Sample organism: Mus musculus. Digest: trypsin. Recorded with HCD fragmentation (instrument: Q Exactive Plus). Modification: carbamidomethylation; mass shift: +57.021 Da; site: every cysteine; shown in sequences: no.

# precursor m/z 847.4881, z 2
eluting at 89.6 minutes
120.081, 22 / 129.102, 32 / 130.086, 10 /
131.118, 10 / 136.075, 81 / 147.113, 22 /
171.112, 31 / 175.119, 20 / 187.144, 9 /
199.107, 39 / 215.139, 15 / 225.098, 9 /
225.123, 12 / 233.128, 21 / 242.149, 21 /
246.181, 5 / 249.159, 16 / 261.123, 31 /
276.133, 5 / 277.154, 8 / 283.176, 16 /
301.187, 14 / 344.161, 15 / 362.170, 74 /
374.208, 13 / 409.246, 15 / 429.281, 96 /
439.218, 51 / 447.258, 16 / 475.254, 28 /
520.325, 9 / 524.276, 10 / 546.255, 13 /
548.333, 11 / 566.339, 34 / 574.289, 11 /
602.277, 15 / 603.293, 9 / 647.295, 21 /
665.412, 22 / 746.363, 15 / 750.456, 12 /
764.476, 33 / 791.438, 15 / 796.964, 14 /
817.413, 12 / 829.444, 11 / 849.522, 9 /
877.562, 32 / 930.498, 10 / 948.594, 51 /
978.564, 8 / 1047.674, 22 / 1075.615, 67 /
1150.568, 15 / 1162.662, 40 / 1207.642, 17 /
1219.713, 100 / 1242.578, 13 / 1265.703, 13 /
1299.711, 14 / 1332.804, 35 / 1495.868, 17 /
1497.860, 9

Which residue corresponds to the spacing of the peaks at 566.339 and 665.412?
A gap of 99.073 fits valine (V), residue mass 99.068.

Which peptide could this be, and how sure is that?
1. TPYLGDVAIVVHPGKK (very high)

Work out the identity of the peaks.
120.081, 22 unknown / 129.102, 32 y1-H2O / 130.086, 10 y1-NH3 /
131.118, 10 unknown / 136.075, 81 imm Y / 147.113, 22 y1 /
171.112, 31 a2 / 175.119, 20 unknown / 187.144, 9 unknown /
199.107, 39 b2 / 215.139, 15 unknown / 225.098, 9 unknown /
225.123, 12 unknown / 233.128, 21 PY-CO internal / 242.149, 21 unknown /
246.181, 5 unknown / 249.159, 16 YL-CO internal / 261.123, 31 PY internal /
276.133, 5 unknown / 277.154, 8 YL internal / 283.176, 16 PGK internal /
301.187, 14 unknown / 344.161, 15 b3-H2O / 362.170, 74 b3 /
374.208, 13 PYL internal / 409.246, 15 unknown / 429.281, 96 y4 /
439.218, 51 unknown / 447.258, 16 a4 / 475.254, 28 b4 /
520.325, 9 unknown / 524.276, 10 unknown / 546.255, 13 PYLGD internal /
548.333, 11 unknown / 566.339, 34 y5 / 574.289, 11 unknown /
602.277, 15 unknown / 603.293, 9 unknown / 647.295, 21 b6 /
665.412, 22 y6 / 746.363, 15 b7 / 750.456, 12 unknown /
764.476, 33 y7 / 791.438, 15 unknown / 796.964, 14 y15(2+) /
817.413, 12 b8 / 829.444, 11 unknown / 849.522, 9 unknown /
877.562, 32 y8 / 930.498, 10 b9 / 948.594, 51 y9 /
978.564, 8 unknown / 1047.674, 22 y10 / 1075.615, 67 unknown /
1150.568, 15 unknown / 1162.662, 40 unknown / 1207.642, 17 unknown /
1219.713, 100 y12 / 1242.578, 13 unknown / 1265.703, 13 b12 /
1299.711, 14 unknown / 1332.804, 35 y13 / 1495.868, 17 y14 /
1497.860, 9 unknown
Looks chimeric with: IQTDTCHSTVVHSPEVYSVIIR (3+, m/z 847.76): y1 175.119, b2 242.149, y7 849.522, y8 978.564, y9 1075.615, b11 1242.578, y11 1299.711